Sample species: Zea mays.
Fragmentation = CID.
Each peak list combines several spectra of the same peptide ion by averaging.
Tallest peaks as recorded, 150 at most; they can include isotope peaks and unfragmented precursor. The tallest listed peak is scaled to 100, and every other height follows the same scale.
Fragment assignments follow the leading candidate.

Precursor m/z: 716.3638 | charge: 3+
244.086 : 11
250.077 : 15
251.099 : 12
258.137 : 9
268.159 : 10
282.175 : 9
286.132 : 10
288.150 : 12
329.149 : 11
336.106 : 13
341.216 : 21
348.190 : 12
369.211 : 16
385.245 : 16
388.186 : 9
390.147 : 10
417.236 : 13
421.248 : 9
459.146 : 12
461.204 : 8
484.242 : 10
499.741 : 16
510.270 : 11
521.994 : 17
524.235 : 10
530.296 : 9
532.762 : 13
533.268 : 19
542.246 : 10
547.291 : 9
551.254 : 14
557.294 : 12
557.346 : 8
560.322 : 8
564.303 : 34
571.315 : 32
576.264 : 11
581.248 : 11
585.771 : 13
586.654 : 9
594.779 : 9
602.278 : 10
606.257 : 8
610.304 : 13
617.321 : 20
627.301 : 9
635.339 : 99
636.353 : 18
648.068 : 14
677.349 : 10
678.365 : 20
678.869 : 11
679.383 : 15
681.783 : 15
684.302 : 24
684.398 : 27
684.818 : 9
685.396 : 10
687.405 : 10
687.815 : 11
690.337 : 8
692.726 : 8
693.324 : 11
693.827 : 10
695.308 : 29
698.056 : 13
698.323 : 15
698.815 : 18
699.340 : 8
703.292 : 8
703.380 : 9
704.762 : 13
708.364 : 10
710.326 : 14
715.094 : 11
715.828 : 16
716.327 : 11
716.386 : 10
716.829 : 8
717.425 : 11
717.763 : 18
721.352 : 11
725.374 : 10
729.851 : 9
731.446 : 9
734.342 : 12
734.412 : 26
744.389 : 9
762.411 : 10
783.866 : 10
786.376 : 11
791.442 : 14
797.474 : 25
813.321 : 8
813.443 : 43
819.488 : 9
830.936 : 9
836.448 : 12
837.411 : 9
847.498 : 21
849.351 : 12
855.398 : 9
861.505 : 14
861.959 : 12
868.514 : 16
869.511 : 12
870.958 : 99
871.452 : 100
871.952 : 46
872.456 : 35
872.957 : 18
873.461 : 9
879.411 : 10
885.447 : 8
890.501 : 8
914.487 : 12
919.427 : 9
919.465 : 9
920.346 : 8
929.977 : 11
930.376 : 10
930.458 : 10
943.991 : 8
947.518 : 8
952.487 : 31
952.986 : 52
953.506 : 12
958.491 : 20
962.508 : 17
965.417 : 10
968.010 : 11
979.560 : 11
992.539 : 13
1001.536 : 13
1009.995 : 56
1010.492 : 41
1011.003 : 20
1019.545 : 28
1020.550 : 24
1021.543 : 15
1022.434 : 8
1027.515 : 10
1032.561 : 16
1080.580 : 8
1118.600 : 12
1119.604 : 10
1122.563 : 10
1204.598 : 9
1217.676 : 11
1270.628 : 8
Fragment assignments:
417.236,y3
564.303,y4
635.339,y5
734.412,y6
847.498,y7
962.508,y8
1019.545,y9
510.270,y9^2+
1118.600,y10
1217.676,y11
813.443,y15^2+
870.958,y16^2+
952.487,y17^2+
1009.995,y18^2+
244.086,b3
930.376,b9
547.291,y4-NH3
617.321,y5-H2O
1001.536,y9-H2O
861.959,y16-H2O^2+
943.991,y17-NH3^2+
698.323,b14-H2O^2+
698.815,b14-NH3^2+
783.866,b16-NH3^2+
710.326,precursor-H2O^3+
286.132,GDL internal
636.353,y5 M+1
871.452,y16^2+ M+1
871.952,y16^2+ M+2
872.456,y16^2+ M+3
952.986,y17^2+ M+1
1010.492,y18^2+ M+1
1011.003,y18^2+ M+2
1020.550,y9 M+1
1021.543,y9 M+2
1119.604,y10 M+1
Rank 1: GADYN[Deamidated]GTIHVVGDLVAFLER [near certain, 99%]
Modified residues: deamidation on N5 | Explained intensity: 43% | Order not shown by the fragments: G1-A2, G6-H9, L18-R20